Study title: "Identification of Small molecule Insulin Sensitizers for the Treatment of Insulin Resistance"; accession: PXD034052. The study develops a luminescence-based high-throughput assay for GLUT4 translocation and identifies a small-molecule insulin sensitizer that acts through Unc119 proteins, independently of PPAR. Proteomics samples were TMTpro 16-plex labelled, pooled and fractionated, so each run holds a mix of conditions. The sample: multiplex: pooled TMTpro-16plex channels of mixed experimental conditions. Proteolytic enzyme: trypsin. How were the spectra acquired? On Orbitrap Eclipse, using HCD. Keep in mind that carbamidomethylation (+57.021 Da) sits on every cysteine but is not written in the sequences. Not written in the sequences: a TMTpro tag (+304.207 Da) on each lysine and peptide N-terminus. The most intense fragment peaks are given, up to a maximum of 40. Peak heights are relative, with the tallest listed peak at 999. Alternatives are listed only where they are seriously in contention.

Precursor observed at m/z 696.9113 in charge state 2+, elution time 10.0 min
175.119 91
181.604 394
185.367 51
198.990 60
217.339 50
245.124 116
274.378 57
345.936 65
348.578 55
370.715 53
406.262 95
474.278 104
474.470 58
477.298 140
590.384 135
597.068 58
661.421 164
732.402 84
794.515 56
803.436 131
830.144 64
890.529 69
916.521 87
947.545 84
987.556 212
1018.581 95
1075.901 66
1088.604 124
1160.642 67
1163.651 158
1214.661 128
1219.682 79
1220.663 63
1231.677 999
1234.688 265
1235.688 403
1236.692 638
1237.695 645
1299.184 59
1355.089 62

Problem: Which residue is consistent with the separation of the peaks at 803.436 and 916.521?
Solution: The match is leucine or isoleucine (L/I): gap 113.085, residue mass 113.084.

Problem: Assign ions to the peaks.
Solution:
y1 175.119
y7 732.402
y8 803.436
y9 916.521
y10 987.556
b1 406.262
b2 477.298
b3 590.384
b4 661.421
b6 890.529
b7 947.545
b8 1018.581
y2-NH3 245.124

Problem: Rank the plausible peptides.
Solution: TAIATQGAISR
Confidence in the match: 0.99
Also possible: none

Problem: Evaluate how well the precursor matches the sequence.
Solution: The calculated m/z comes out at 696.9101, for an error of +1.7 ppm.

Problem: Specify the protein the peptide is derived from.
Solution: Neuropilin-2 (Nrp2, O35375), residues 340 to 350.